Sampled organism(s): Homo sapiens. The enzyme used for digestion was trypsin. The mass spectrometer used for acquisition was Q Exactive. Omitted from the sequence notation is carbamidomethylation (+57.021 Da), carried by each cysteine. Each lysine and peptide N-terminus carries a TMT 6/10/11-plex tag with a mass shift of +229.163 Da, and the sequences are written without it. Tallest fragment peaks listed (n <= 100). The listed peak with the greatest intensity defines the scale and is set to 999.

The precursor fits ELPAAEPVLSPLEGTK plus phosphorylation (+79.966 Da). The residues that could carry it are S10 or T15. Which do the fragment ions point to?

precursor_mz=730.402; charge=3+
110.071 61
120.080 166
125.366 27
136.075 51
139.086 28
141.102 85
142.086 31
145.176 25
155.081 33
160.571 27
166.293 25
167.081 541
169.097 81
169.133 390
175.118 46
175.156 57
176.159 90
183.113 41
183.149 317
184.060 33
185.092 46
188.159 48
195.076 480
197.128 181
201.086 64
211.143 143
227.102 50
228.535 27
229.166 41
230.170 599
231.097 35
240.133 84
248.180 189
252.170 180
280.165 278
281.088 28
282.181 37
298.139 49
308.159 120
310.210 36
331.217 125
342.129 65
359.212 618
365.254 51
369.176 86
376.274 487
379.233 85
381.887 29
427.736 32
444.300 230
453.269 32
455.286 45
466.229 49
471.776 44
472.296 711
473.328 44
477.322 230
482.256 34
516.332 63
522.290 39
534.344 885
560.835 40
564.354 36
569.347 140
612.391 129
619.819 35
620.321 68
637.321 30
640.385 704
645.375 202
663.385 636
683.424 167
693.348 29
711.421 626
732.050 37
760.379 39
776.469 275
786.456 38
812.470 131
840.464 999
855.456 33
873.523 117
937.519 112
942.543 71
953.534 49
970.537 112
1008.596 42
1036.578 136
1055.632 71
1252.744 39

For y3 at 534.344, y4 at 663.385 and y5 at 776.469, S10 gives a match and placement on T15 gives none. Site assignment: S10 (ELPAAEPVLS[+79.9663]PLEGTK).

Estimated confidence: 99%
Peak labels: 376.274 (y1); 477.322 (y2); 534.344 (y3); 663.385 (y4); 776.469 (y5); 873.523 (y6); 359.212 (b1); 472.296 (b2); 569.347 (b3); 640.385 (b4); 711.421 (b5); 840.464 (b6); 937.519 (b7); 1036.578 (b8); 516.332 (y3-H2O); 645.375 (y4-H2O); 942.543 (y7-H3PO4); 471.776 (y7-H3PO4++); 1055.632 (y8-H3PO4); 331.217 (a1); 444.300 (a2); 612.391 (a4); 683.424 (a5); 812.470 (a6); 1008.596 (a8); 141.102 (internal PA-CO); 169.097 (internal PA); 169.133 (internal PV-CO); 183.149 (internal LP-CO); 197.128 (internal PV); 201.086 (internal AE); 211.143 (internal LP); 227.102 (internal EP); 240.133 (internal PAA); 281.088 (internal LS[+79.9663]); 282.181 (internal LPA); 298.139 (internal AEP); 310.210 (internal PVL); 369.176 (internal PAAE); 466.229 (internal PAAEP); 230.170 (intact tag)